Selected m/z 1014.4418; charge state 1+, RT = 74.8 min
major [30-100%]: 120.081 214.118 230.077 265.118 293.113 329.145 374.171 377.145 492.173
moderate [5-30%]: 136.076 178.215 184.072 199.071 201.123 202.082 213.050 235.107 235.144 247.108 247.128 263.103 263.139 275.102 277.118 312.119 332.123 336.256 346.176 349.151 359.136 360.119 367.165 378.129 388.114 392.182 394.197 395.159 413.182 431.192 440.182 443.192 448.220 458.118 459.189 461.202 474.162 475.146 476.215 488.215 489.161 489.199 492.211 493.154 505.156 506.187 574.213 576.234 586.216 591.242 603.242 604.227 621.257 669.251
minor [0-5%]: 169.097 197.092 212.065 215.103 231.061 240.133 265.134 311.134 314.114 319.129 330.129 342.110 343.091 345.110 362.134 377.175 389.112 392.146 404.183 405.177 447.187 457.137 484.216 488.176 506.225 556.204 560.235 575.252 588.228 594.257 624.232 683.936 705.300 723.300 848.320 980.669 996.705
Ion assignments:
a2	265.118
b2	293.113
int(VND)	329.145
int(NDF)	377.145
int(NDFD)	492.173
Imm-F	120.081
b5-H2O	603.242
int(DFD)	378.129
Imm-Y	136.076
y2	247.128
b3	392.182
y3	394.197
int(YVND)	492.211
b5-NH3	604.227
b5	621.257
int(VNDF)	476.215
b4-NH3	489.199
b4-H2O	488.215
b4	506.225
Proposed peptide: EYVNDFDL [probable, 95%]
Monoisotopic mass: 1013.4342 Da | Intensity explained: 41% | Observed mass: 1013.435 Da | Residues the ladder does not order: E1-Y2, D7-L8

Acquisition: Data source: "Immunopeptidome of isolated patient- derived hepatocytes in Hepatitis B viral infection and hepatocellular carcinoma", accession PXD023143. The origin of the sample is Homo sapiens. Sample conditions: extract: HLA-I bound peptides (immunoprecipitation). The peptides were analyzed without enzymatic digestion. How were the spectra acquired? On Orbitrap Fusion Lumos, using HCD.